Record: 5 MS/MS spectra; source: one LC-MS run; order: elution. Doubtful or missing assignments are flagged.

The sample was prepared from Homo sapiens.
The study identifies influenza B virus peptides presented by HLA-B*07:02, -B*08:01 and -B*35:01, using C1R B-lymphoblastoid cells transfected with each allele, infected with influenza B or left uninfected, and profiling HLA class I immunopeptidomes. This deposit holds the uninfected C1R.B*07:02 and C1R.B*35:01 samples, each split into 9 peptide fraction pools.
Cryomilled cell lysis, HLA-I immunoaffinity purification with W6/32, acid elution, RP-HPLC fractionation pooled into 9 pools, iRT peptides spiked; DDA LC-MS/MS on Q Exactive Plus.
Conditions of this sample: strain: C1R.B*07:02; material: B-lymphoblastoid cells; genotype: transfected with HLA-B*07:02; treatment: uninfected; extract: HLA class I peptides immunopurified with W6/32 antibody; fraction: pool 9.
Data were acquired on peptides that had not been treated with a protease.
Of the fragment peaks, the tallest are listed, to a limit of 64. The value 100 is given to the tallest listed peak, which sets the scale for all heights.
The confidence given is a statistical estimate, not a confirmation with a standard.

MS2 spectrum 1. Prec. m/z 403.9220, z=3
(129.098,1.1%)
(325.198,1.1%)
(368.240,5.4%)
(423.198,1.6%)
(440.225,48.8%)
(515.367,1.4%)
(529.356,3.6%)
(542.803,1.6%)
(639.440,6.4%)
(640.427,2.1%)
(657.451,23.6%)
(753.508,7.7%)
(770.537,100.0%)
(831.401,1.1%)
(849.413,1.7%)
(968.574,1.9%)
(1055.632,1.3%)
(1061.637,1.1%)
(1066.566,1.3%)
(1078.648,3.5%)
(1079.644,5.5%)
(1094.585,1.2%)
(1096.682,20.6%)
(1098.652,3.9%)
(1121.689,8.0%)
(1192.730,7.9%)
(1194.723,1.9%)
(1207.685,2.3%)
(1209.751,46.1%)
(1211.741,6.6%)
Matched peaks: y4 at 515.367, y6 at 770.537, b3 at 325.198, b4 at 440.225, b9 at 1078.648, y6-NH3 at 753.508, y9-NH3 at 1121.689, b4-NH3 at 423.198, b9-NH3 at 1061.637, parent at 1209.751
Best candidate: APRDVRVRKI [probable, 90%]
Modified residues: none
Bond coverage: 4 of 9
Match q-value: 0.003
Species: Homo sapiens
Order not shown by the fragments: A1-R3, V5-R6, V7-K9

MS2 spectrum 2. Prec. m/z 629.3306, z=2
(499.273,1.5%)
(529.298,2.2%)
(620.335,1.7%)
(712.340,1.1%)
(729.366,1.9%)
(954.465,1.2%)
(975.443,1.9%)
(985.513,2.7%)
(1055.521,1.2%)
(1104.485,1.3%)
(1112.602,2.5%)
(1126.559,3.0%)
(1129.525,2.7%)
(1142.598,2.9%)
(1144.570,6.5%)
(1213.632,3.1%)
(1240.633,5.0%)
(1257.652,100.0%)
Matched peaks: y5 at 529.298, b4 at 499.273, b6 at 729.366, b9 at 1055.521, b10 at 1126.559, b6-NH3 at 712.340, parent at 1257.652
Best candidate: RARDTEPQTAL [probable, 90%]
Modified residues: none
Bond coverage: 4 of 10
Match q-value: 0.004
Species: Homo sapiens
Order not shown by the fragments: R1-D4, T5-E6, P7-T9

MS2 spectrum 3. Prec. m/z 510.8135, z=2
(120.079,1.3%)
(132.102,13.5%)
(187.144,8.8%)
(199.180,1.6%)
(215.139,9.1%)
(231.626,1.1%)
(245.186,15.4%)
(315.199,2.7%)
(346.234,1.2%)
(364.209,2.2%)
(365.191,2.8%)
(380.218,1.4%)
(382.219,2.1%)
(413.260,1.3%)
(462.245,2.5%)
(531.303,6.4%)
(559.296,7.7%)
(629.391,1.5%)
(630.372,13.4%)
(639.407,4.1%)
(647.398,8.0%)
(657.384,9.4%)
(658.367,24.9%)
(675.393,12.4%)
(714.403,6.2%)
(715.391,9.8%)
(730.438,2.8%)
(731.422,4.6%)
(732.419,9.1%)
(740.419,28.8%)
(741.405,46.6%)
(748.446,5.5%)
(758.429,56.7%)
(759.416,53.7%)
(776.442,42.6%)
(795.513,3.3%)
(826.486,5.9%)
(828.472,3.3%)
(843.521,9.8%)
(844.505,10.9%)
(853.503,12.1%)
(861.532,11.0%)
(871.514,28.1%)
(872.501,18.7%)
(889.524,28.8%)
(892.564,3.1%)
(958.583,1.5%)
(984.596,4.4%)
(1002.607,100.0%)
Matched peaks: y1 at 132.102, y2 at 245.186, y3 at 346.234, y6 at 639.407, y7 at 795.513, y8 at 892.564, b3 at 382.219, b6 at 675.393, b7 at 776.442, b8 at 889.524, b3-H2O at 364.209, b3-NH3 at 365.191, b4-NH3 at 462.245, b4-NH3(2+) at 231.626, b5-NH3 at 559.296, b6-H2O at 657.384, b6-NH3 at 658.367, b7-H2O at 758.429, b7-NH3 at 759.416, b8-H2O at 871.514, b8-NH3 at 872.501, a6 at 647.398, a7 at 748.446, a8 at 861.532, internal TL-CO at 187.144, internal TL at 215.139
Best candidate: QPRPPVTLI [secure, 98%]
Modified residues: none
Bond coverage: 6 of 8
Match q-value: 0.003
Species: Homo sapiens
Order not shown by the fragments: P4-V6

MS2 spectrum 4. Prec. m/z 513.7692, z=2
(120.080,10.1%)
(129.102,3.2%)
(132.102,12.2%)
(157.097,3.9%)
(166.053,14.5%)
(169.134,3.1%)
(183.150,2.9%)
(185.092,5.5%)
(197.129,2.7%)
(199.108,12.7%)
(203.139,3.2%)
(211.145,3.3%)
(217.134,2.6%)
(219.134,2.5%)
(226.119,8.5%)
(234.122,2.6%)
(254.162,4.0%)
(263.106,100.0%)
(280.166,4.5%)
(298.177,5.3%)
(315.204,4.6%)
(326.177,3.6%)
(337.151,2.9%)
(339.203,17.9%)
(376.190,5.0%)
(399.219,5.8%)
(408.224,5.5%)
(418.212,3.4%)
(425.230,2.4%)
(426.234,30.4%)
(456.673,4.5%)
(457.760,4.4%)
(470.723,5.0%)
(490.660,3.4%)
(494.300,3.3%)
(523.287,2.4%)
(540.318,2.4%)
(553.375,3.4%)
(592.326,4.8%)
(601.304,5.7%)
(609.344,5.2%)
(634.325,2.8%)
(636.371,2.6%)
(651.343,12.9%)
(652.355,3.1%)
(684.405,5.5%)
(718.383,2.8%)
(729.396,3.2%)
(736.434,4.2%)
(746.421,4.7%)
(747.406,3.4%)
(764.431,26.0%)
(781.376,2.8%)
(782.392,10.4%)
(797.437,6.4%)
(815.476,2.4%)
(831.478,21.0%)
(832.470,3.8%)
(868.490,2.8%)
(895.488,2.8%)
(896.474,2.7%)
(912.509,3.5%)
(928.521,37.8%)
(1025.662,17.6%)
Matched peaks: y1 at 166.053, y2 at 263.106, y3 at 376.190, y5 at 601.304, b2 at 185.092, b3 at 298.177, b4 at 426.234, b5 at 523.287, b6 at 651.343, b7 at 764.431, y2-CH4SO at 199.108, b3-H2O at 280.166, b4-H2O at 408.224, b6-NH3 at 634.325, b7-H2O at 746.421, b7-NH3 at 747.406, a2 at 157.097, a7 at 736.434, internal PL-CO at 183.150, internal PL at 211.145, internal QP at 226.119, internal PLQ at 339.203
Best candidate: SPLQPQLPM[Oxidation] [secure, 99%]
Modified residues: oxidation on M9
Bond coverage: 7 of 8
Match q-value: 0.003
Species: Homo sapiens
Order not shown by the fragments: S1-P2

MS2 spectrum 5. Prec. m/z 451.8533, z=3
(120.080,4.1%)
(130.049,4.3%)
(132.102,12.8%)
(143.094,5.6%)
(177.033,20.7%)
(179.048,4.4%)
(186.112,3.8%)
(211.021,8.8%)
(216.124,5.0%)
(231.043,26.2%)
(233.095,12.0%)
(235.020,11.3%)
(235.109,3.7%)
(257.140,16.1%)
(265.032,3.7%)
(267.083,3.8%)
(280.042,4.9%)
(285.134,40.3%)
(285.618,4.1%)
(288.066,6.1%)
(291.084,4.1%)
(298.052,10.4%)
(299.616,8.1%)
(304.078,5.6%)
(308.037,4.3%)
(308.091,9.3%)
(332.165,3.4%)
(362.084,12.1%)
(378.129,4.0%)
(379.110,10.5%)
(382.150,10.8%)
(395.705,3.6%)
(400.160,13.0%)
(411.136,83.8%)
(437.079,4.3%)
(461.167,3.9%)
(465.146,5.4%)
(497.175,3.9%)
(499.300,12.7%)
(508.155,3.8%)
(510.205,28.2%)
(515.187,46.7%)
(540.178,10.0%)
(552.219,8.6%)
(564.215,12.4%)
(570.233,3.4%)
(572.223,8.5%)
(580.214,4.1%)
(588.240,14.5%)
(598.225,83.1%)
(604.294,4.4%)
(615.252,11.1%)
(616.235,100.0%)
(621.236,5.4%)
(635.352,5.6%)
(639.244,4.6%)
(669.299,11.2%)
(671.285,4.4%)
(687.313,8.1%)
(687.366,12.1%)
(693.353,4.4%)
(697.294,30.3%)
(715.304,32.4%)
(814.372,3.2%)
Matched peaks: no ion series assigned
Best candidate: unknown